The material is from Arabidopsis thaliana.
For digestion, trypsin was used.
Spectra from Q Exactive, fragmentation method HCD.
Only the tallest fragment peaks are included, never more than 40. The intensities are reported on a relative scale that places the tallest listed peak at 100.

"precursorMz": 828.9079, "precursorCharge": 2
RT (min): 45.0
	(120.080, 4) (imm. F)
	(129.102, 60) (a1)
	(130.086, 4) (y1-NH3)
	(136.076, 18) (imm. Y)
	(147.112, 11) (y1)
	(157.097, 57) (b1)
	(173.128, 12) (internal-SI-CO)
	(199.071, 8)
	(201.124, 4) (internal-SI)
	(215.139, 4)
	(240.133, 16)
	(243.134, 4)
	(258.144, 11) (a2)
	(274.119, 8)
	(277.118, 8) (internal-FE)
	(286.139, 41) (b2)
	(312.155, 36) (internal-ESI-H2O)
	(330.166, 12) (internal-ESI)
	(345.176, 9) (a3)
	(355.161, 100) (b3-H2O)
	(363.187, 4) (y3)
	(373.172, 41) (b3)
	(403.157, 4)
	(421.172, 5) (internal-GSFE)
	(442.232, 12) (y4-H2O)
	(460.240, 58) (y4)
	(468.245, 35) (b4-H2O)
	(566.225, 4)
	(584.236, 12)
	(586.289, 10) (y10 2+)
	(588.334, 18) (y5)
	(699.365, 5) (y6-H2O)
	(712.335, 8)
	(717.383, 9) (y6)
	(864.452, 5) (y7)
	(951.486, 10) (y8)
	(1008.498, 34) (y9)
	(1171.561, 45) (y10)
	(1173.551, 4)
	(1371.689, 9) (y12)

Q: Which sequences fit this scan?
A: [Carbamyl]-LESIYGSFEKPSEK
Reliability: fairly confident, 90%

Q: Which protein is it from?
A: Large ribosomal subunit protein uL4y (RPL4D, P49691), residues 267 to 280; it is shared, with other genes numbering 8.

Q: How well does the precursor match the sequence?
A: theoretical_mz=828.9094; error=-1.8 ppm.